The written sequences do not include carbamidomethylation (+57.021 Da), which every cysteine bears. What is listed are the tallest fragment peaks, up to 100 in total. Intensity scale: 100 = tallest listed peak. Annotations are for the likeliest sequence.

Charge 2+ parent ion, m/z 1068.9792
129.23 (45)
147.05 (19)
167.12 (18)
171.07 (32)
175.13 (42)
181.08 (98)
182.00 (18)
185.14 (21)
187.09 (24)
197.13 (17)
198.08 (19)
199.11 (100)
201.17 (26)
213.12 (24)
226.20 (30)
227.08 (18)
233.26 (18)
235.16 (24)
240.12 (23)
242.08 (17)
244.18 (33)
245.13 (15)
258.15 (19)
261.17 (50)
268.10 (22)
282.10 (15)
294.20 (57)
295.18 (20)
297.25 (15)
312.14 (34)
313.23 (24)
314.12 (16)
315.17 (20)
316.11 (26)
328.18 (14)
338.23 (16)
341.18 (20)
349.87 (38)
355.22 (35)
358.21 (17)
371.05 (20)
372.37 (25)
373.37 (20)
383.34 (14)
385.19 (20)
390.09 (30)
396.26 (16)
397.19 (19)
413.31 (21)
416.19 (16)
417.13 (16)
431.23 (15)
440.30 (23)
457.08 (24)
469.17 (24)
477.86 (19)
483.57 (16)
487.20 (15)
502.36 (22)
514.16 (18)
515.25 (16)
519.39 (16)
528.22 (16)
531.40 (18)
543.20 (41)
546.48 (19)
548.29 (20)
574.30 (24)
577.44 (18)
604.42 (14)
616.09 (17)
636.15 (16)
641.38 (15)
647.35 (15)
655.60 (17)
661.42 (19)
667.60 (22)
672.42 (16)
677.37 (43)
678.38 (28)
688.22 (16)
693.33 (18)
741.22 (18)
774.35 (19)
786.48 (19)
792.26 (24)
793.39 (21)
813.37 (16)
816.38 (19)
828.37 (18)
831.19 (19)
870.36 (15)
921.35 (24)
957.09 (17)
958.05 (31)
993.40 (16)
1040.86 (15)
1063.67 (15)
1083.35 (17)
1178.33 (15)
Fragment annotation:
- 147.05: y1
- 171.07: a2
- 181.08: b2-H2O
- 199.11: b2
- 261.17: y2
- 294.20: b3-H2O
- 312.14: b3
- 390.09: y3
- 431.23: a4
- 528.22: b5-H2O
- 661.42: b6
- 677.37: y6
- 774.35: b7
- 792.26: y7
- 921.35: y8
Ranked matches:
#1 PTIFSDLQENAEDGTEENK, secure, 99%
Molecular formula: C89H137N23O38
Theoretical neutral mass: 2135.9495 Da
Matched intensity: 25%
Cleavages seen: 10 of 18
Taxon: Homo sapiens
Precursor neutral mass: 2135.944 Da
Residues whose order the peaks leave open: P1-T2, F4-D6, Q8-A11, G14-E16

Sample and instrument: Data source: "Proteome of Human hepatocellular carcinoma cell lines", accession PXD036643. Organism(s): Homo sapiens. The enzyme used for digestion was trypsin. MS instrument: Q Exactive HF | fragmentation: HCD. Fragment masses are of low resolution, good to about 0.5 m/z.